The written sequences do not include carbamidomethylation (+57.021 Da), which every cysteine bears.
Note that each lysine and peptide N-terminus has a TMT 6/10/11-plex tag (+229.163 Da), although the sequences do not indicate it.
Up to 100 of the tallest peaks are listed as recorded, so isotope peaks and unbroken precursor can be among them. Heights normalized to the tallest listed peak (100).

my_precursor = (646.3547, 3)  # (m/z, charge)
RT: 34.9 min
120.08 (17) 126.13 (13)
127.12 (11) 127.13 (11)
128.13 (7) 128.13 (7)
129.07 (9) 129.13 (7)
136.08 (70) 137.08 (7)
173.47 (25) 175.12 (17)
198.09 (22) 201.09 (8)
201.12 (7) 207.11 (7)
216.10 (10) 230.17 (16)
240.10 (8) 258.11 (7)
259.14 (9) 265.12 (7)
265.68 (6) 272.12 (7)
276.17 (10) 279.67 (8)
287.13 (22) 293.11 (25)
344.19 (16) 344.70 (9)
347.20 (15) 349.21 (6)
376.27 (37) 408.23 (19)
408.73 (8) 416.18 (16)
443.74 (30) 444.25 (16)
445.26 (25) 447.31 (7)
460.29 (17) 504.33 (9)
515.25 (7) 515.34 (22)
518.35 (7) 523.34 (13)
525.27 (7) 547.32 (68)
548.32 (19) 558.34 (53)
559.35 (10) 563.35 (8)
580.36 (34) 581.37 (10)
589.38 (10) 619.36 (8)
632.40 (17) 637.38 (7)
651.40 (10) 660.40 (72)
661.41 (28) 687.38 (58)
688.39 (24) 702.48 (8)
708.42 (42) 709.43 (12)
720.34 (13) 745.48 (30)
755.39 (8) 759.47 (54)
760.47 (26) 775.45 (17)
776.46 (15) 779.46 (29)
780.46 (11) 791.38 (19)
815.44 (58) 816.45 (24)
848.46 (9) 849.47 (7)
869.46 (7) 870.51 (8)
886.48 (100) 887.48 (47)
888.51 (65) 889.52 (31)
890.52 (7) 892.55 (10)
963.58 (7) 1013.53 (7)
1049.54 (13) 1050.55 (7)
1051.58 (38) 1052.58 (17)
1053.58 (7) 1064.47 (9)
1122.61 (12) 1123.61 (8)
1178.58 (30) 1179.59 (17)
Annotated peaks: [(175.12, "y1"), (276.17, "y2"), (347.20, "y3"), (460.29, "y4"), (547.32, "y5"), (660.40, "y6"), (759.47, "y7"), (888.51, "y8"), (1051.58, "y9"), (1122.61, "y10"), (445.26, "b2"), (558.34, "b3"), (687.38, "b4"), (815.44, "b5"), (886.48, "b6"), (1049.54, "b7"), (1178.58, "b8"), (259.14, "y2-NH3"), (870.51, "y8-H2O"), (869.46, "b6-NH3"), (201.12, "int(LS)"), (240.10, "int(EQ-H2O)"), (258.11, "int(EQ)"), (265.12, "int(YE-CO)"), (293.11, "int(YE)"), (136.08, "imm(Y)"), (230.17, "whole tag"), (126.13, "tag reporter"), (127.12, "tag reporter"), (127.13, "tag reporter"), (128.13, "tag reporter"), (128.13, "tag reporter"), (129.13, "tag reporter"), (137.08, "imm(Y) iso1"), (548.32, "y5 iso1"), (559.35, "b3 iso1"), (661.41, "y6 iso1"), (688.39, "b4 iso1"), (760.47, "y7 iso1"), (816.45, "b5 iso1"), (887.48, "b6 iso1"), (889.52, "y8 iso1"), (890.52, "y8 iso2"), (1050.55, "b7 iso1"), (1052.58, "y9 iso1"), (1053.58, "y9 iso2"), (1123.61, "y10 iso1"), (1179.59, "b8 iso1")]
Call: NTLEQAYEVLSLATR
Estimated confidence: confident, 99%
Modified residues: only the fixed ones
Monoisotopic mass: 1936.0468 Da
Backbone bonds with an ion: 13 of 14
Protein: Adenosine deaminase-like protein (CTHT_0026590, G0S6L0)
Protein positions: 46-60
Protein's organism: Chaetomium thermophilum
Residues the ladder does not order: N1-T2

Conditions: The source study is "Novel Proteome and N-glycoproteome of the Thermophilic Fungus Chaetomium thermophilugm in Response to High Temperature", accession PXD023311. Sample from Thermochaetoides thermophila. The sample: strain: CGMCC 3.17990; material: mycelium; medium: CCM medium; time: 3 days growth; temperature: 30, 50 and 55 °C mixed in one TMT set; fraction: 14. The proteins were cleaved with trypsin. Spectra were recorded on Q Exactive Plus using HCD fragmentation.